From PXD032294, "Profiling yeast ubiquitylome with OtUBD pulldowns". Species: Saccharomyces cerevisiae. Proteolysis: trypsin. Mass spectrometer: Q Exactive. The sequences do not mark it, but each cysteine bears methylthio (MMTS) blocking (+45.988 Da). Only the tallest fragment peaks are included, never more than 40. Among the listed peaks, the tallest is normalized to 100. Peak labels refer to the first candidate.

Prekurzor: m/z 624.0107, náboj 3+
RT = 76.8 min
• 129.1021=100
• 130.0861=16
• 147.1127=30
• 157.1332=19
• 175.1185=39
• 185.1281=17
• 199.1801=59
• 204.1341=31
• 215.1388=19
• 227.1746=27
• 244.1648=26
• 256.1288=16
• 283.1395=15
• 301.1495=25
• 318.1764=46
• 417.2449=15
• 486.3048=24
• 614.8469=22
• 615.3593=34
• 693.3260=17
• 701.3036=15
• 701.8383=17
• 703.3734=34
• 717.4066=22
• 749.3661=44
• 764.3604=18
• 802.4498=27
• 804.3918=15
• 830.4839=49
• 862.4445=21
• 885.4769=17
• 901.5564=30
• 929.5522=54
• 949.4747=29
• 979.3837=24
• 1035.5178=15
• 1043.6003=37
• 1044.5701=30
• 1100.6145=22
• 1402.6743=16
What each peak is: 147.1127 is y(1), 749.3661 is y(6), 862.4445 is y(7), 1402.6743 is y(12), 701.8383 is y(12)^2+, 227.1746 is b(2), 129.1021 is y(1)-H2O, 130.0861 is y(1)-NH3, 693.3260 is y(12)-NH3^2+, 199.1801 is a(2)
Interpretation: LILKPEENALTDEEKK
Match confidence: good
PTMs: none; Precursor error: +0.4 ppm; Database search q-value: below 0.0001; Organism: Saccharomyces cerevisiae; Precursor neutral mass: 1869.010 Da; Stretches of unproven order: L3-K4, P5-A9, T11-K15